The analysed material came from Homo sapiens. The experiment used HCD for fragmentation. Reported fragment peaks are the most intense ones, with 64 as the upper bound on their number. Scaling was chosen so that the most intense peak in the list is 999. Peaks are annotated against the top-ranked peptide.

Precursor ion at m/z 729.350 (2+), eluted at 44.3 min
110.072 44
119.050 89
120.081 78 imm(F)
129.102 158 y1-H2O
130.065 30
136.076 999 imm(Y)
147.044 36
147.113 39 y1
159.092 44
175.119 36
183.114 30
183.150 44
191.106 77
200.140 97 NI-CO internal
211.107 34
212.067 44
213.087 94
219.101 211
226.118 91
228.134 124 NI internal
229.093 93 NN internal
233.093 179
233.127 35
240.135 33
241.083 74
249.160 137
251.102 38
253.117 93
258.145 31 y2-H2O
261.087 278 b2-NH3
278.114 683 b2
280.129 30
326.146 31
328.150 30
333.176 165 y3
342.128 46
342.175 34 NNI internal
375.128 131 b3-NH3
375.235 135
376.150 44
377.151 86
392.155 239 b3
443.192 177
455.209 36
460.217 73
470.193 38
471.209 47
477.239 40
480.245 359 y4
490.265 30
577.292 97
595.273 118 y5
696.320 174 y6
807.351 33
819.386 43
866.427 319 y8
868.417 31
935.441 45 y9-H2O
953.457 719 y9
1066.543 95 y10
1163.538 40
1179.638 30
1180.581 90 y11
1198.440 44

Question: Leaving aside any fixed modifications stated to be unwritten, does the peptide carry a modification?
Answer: No, there is none to report.

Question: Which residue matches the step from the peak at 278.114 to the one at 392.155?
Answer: The residue matching the gap of 114.041 is asparagine (N), residue mass 114.043.

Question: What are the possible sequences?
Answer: YNNISGLTDFGEK (confidence 99%)

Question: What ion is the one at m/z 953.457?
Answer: Ion: y9. m/z: 953.457. Corresponds to the last 9 residues (SGLTDFGEK), charge 1+.

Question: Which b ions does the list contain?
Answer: b2 and b3.

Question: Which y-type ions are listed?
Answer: y1, y3, y4, y5, y6, y8, y9, y10 and y11.